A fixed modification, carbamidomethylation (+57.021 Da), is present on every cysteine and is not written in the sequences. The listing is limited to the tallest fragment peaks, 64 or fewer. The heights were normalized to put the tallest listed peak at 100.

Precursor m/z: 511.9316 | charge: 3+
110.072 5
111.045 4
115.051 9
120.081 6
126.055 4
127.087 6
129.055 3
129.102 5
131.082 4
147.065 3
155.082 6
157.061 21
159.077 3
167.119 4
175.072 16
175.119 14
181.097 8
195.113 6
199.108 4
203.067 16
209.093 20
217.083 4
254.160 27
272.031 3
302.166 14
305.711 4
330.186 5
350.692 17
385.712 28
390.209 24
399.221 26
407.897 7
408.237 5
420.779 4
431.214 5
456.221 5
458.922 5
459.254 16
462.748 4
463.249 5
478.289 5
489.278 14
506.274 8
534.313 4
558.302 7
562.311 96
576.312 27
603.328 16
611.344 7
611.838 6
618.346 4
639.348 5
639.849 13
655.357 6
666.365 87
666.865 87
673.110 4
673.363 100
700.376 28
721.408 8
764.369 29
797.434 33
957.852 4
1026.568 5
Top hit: SDPRPGPGPPSVGSAR
Estimated confidence: 0.99
Runners-up: n/a
Modifications: none | Elemental formula: C64H104N22O22 | Calculated monoisotopic mass: 1532.7696 Da | Share of listed intensity explained: 59% | Backbone bonds with an ion: 9 of 15 | Protein match: Wilms tumor protein 1-interacting protein (WTIP, A6NIX2) | Species: Homo sapiens | Neutral mass: 1532.773 Da | Order taken from the database: S1-D2, P3-R4, P5-G6, P7-G8, G13-A15
Marked peaks:
175.072 → a2
175.119 → y1
203.067 → b2
385.712 → y8^2
390.209 → y4
408.237 → internal PRPG
431.214 → b9^2
456.221 → b4
462.748 → y10^2
463.249 → y10^2+i
489.278 → y5
558.302 → y6-H2O
562.311 → internal PRPGPG
576.312 → y6
655.357 → y7-H2O
666.365 → y14^2
666.865 → y14^2+i
673.363 → y7
764.369 → b8

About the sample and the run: Taxonomy: Homo sapiens. Digestion protease: trypsin. These are HCD spectra.